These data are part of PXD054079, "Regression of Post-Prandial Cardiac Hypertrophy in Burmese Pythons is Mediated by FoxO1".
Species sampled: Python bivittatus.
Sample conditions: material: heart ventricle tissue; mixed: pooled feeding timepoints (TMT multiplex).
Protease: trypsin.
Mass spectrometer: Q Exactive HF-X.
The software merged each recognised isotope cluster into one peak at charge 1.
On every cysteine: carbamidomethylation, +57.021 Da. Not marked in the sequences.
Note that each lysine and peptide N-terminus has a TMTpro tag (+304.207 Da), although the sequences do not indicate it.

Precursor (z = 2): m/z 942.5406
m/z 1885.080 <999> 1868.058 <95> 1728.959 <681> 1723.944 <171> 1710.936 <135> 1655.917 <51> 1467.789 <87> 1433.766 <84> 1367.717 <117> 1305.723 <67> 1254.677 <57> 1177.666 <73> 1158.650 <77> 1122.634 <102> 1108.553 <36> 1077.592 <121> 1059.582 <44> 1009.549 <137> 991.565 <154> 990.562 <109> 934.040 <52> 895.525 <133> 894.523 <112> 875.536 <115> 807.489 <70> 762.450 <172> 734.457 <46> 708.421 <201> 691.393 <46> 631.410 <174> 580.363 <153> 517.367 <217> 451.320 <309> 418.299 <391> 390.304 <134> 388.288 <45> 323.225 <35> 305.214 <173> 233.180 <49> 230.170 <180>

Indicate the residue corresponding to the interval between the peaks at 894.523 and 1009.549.
The residue mass of aspartate (D) is 115.027, which matches the gap of 115.026.

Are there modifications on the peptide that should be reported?
None to report.

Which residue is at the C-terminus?
That is lysine (K).

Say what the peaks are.
y1	451.320
y2	580.363
y3	708.421
y4	807.489
y5	894.523
y6	1009.549
y7	1122.634
y9	1367.717
b1	418.299
b2	517.367
b3	631.410
b4	762.450
b5	875.536
b6	990.562
b7	1077.592
b10	1433.766
y3-NH3	691.393
b7-H2O	1059.582
b8-H2O	1158.650
a1	390.304
a4	734.457
intact tag	305.214

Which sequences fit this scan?
LVNMLDSVQEK
Probability: 0.99

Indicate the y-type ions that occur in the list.
y1, y2, y3, y4, y5, y6, y7 and y9.

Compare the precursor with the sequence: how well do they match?
Theory gives m/z 942.5414; the error is then -0.9 ppm.

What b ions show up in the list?
b1, b2, b3, b4, b5, b6, b7 and b10.